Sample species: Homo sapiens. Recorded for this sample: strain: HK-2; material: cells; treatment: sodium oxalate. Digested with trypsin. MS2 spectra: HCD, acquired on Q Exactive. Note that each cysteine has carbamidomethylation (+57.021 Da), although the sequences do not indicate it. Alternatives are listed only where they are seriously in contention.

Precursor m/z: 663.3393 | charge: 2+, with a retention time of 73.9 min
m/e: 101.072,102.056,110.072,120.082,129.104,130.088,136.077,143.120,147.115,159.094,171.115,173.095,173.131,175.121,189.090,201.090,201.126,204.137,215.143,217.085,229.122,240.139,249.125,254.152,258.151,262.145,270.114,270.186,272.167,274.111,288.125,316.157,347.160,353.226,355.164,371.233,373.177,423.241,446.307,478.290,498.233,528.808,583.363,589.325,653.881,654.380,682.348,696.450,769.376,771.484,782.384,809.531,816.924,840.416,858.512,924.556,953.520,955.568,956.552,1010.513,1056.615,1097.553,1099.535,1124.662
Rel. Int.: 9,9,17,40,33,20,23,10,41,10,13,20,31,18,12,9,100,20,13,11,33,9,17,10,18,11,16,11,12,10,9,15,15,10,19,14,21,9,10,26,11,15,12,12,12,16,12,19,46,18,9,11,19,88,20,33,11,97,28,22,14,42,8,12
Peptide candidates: {"DISGIASCVFTR": "high, 99%"}
PTMs: only the fixed ones | Formula: C56H92N16O19S | Explained intensity: 36% | From protein: Lethal(2) giant larvae protein homolog 1 (LLGL1, Q15334) | Location: 908-919 | Termini: one end was not made by the enzyme
Peak annotations: 201.126 (a2); 840.416 (y7); 769.376 (y6); 1097.553 (y10); 120.082 (imm(F)); 229.122 (b2); 1010.513 (y9); 373.177 (b4); 355.164 (b4-H2O); 175.121 (y1); 316.157 (b3); 371.233 (int ISGI); 682.348 (y5); 423.241 (y3)